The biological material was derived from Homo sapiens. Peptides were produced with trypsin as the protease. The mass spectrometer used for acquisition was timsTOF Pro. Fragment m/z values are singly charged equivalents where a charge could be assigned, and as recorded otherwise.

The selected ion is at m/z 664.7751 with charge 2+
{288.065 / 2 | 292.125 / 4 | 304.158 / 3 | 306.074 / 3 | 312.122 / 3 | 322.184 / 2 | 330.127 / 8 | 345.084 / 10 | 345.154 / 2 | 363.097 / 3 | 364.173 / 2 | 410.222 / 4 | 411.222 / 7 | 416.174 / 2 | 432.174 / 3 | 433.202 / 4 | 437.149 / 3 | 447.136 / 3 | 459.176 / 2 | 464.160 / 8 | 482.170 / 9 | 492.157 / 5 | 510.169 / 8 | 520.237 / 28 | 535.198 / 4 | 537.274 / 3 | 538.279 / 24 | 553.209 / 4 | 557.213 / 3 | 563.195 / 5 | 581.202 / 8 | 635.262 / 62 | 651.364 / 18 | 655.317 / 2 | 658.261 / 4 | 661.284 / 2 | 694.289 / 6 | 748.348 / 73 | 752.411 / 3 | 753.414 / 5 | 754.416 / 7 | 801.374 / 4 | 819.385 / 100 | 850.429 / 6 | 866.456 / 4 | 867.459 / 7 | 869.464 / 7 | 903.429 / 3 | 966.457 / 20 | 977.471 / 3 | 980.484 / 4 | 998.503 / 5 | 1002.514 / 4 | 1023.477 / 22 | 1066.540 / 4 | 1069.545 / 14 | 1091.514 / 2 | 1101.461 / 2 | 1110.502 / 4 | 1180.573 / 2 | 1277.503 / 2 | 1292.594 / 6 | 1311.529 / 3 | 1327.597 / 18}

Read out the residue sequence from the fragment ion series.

The precursor ion (m/z 664.7751, charge 2+) has a neutral mass of 1327.536 Da.

Take water plus a proton (19.018) as the start and read the y series from the C-terminus:
y2 304.158: +285.140 = a gap that could be E + R, or V + W
y3 433.202: +129.044 = E
y4 520.237: +87.035 = S
y5 635.262: +115.025 = D
y6 748.348: +113.086 = L/I
y7 819.385: +71.037 = A
y8 966.457: +147.072 = F
y9 1023.477: +57.020 = G
y10 1110.502: +87.025 = S
Spacing between the final y ion and MH+: 218.04 = an open gap

For the b series, read from the N-terminus and start from a proton (1.007):
b 306.074: +305.067 = an open gap
b 363.097: +57.023 = G
b 510.169: +147.072 = F
b 581.202: +71.033 = A
b 694.289: +113.087 = L/I

The steps fix [218.04]SGFALDSE[285.140], where a mass stands for residues that they leave open. Mass does not tell L from I, so L stands for either.

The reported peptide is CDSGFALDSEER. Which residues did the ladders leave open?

CD weighs 218.036, for the gap of 218.04.
ER weighs 285.144, for the gap of 285.140.
Total: 1327.535 Da calculated, 1327.536 Da from the precursor.

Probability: 99%
Fragment assignments: 304.16 y2 | 433.20 y3 | 520.24 y4 | 635.26 y5 | 748.35 y6 | 819.39 y7 | 966.46 y8 | 1023.48 y9 | 1110.50 y10 | 306.07 b3 | 363.10 b4 | 510.17 b5 | 581.20 b6 | 694.29 b7 | 416.17 y3-NH3 | 801.37 y7-H2O | 288.07 b3-H2O | 345.08 b4-H2O | 492.16 b5-H2O | 563.20 b6-H2O | 482.17 a5 | 553.21 a6